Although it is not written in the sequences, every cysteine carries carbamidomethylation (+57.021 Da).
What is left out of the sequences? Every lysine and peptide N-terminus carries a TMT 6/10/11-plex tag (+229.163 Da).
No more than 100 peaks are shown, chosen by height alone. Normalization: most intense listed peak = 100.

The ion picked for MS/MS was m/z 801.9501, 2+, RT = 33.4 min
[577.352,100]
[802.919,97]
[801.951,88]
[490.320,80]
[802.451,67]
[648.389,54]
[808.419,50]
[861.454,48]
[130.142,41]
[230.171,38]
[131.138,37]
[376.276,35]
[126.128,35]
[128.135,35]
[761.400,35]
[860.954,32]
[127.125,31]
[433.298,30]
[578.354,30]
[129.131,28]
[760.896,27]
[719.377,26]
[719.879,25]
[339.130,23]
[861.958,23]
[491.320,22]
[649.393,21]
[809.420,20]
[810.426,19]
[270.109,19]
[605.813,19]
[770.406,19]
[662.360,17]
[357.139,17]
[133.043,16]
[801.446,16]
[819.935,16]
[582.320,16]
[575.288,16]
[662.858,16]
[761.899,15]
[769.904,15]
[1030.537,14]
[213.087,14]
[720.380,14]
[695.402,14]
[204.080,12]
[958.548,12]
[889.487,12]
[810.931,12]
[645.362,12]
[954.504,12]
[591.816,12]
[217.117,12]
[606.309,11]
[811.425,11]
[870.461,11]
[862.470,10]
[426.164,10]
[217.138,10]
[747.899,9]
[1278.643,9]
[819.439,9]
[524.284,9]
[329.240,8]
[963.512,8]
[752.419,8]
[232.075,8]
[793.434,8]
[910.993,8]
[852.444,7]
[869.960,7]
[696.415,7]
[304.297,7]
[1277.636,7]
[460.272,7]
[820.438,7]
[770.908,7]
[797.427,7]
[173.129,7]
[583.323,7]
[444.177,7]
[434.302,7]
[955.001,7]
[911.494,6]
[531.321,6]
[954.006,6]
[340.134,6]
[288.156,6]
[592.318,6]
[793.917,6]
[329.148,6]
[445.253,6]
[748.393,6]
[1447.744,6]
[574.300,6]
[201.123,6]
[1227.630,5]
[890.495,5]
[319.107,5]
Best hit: VMANPEQIDK
Est. probability: 0.90
Molecular formula: C64[13C]8H121N15[15N]2O21S | Calculated mass: 1601.8853 Da | Error: +0.2 ppm | Backbone bonds with an ion: 5 of 9
Assigned peaks: 801.951 (prec(2+)) | 802.451 (prec(2+) isotope) | 130.142 (reporter ion) | 230.171 (cleaved tag) | 131.138 (reporter ion) | 376.276 (y1) | 126.128 (reporter ion) | 128.135 (reporter ion) | 127.125 (reporter ion) | 129.131 (reporter ion) | 958.548 (y6) | 645.362 (b4) | 329.240 (b1) | 793.434 (prec-NH3(2+)) | 460.272 (b2) | 531.321 (b3) | 1227.630 (b9)
Likely co-fragmented peptide: TNHIGHTGYLNTVTVSPDGSLCASGGK [z=4] - 433.298 (y2) | 490.320 (y3) | 577.352 (y4) | 582.320 (b3) | 648.389 (y5) | 808.419 (y6) | 889.487 (b6) | 1277.636 (y11)

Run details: The biological material was derived from Rattus norvegicus. Sample conditions: material: adenohypophysis; multiplexed conditions: negative control and GnRH (gonadorelin) treated. Digestion: trypsin. Setup: Q Exactive HF, HCD.